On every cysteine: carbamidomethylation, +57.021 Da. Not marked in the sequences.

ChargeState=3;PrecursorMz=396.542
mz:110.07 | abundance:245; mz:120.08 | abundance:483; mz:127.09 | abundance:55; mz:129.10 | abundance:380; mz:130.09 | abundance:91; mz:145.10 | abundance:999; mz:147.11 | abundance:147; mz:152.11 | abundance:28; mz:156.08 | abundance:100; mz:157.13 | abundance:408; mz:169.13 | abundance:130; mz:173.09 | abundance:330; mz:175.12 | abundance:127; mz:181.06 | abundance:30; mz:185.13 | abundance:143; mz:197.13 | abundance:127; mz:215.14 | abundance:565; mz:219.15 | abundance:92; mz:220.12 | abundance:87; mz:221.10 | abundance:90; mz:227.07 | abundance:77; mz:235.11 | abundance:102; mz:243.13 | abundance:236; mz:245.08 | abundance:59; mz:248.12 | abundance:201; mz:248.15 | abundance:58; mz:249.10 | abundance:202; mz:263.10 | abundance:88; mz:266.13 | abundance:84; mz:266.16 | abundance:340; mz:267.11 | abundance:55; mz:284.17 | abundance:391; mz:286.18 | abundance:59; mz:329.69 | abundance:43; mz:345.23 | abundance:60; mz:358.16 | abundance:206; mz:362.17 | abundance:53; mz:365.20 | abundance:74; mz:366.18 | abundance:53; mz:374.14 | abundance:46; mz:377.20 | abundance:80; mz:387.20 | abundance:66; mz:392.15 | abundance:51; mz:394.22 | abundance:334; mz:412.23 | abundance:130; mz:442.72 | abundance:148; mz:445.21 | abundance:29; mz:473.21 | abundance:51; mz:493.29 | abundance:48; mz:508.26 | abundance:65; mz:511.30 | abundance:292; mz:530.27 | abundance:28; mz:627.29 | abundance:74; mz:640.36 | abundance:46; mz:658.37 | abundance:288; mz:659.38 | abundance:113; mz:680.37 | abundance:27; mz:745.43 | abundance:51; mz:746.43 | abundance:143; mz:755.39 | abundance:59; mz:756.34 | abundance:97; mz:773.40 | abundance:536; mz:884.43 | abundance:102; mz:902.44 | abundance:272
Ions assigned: {"145.10": "a2", "215.14": "internal-LE-CO", "773.40": "y6", "120.08": "F immonium", "157.13": "internal-AL-CO", "284.17": "y2", "129.10": "y1-H2O", "266.16": "y2-H2O", "394.22": "y3-H2O", "173.09": "b2", "511.30": "y4", "658.37": "y5", "902.44": "y7", "110.07": "H immonium", "243.13": "internal-LE", "358.16": "internal-LED", "442.72": "y7-H2O 2+", "147.11": "y1", "185.13": "internal-AL", "412.23": "y3", "884.43": "y7-H2O", "235.11": "internal-DF-CO", "130.09": "y1-NH3", "263.10": "internal-DF", "266.13": "internal-QH", "227.07": "internal-ED-H2O", "365.20": "internal-VQH", "387.20": "y6 2+", "508.26": "y8 2+", "286.18": "b3", "245.08": "internal-ED", "755.39": "y6-H2O", "362.17": "internal-DFV", "392.15": "internal-EDF", "493.29": "y4-H2O", "374.14": "internal-EDF-H2O", "329.69": "y5 2+"}
Candidates, best first:
* TALEDFVQHK: almost certain, 99%
PTMs: none
Intensity explained: 78%
Source protein: Transcription factor E4F1 (E4F1, Q66K89)
Residues: 68-77
Stretches of unproven order: T1-A2

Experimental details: Species: Homo sapiens. Fragmented by HCD.